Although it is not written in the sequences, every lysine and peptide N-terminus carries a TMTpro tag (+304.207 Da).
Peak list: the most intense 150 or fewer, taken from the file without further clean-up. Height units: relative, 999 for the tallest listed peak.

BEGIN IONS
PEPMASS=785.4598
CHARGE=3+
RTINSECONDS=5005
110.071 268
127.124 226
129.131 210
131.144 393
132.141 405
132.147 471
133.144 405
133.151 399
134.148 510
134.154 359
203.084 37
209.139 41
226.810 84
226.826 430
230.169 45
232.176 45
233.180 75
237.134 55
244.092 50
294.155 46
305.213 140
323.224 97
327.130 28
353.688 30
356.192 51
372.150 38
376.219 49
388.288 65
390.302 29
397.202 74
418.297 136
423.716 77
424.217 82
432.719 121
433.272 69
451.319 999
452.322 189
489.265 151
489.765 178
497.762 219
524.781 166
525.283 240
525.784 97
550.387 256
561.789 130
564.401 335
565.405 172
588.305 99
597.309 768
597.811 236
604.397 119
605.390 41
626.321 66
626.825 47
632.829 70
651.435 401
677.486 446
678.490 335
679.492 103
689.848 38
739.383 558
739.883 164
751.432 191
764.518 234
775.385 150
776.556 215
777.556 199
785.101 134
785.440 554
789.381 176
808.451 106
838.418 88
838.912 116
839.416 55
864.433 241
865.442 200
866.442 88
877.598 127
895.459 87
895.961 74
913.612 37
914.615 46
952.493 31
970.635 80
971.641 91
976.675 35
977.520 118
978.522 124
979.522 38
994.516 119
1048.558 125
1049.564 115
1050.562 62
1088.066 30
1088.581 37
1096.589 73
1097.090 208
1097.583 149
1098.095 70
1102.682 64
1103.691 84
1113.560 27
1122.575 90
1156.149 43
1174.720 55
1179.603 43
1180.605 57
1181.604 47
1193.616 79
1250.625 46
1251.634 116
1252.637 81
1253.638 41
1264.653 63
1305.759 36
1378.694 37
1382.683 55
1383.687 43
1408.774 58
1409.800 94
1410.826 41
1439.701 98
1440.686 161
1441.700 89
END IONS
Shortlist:
- ISVM[Oxidation]GGEQAANVLLTVK (99%)
Modifications: oxidation on M4
Calculated mass: 2353.3536 Da
Explained intensity: 37%
Bond coverage: 14 of 16
Protein match: 3-methylcrotonoyl-CoA carboxylase beta subunit (mccB, Q6MHG5)
Position in protein: 442-458
Organism: Bdellovibrio bacteriovorus
Precursor neutral mass: 2353.358 Da
Order not shown by the fragments: S2-V3, G6-E7
What each peak is: 127.124 tag reporter | 129.131 tag reporter | 131.144 tag reporter | 132.141 tag reporter | 132.147 tag reporter | 133.144 tag reporter | 133.151 tag reporter | 134.148 tag reporter | 134.154 tag reporter | 244.092 int. GGE | 305.213 intact tag | 356.192 int. AANV | 372.150 int. GGEQ | 390.302 a1 | 418.297 b1 | 451.319 y1 | 452.322 y1 M+1 | 550.387 y2 | 604.397 b3 | 651.435 y3 | 751.432 b4 | 764.518 y4 | 808.451 b5 | 877.598 y5 | 976.675 y6 | 994.516 b7 | 1122.575 b8 | 1193.616 b9 | 1264.653 b10 | 1378.694 b11
Probable second peptide in the scan: QGTDSALAMAMGHVILK [z=3] - 564.401 y2 | 677.486 y3 | 776.556 y4 | 864.433 b6 | 913.612 y5 | 970.635 y6 | 977.520 b7 | 1048.558 b8 | 1179.603 b9

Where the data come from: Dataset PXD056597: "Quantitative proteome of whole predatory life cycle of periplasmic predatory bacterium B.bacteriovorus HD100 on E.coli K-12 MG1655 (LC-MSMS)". The sample originates from Bdellovibrio bacteriovorus HD100. Sample details: strain: HD100 and K-12 MG1655; material: cell pellet; genotype: wild type; medium: Ca/HEPES buffer. Proteolysis: trypsin. MS/MS acquired on Orbitrap Fusion Lumos.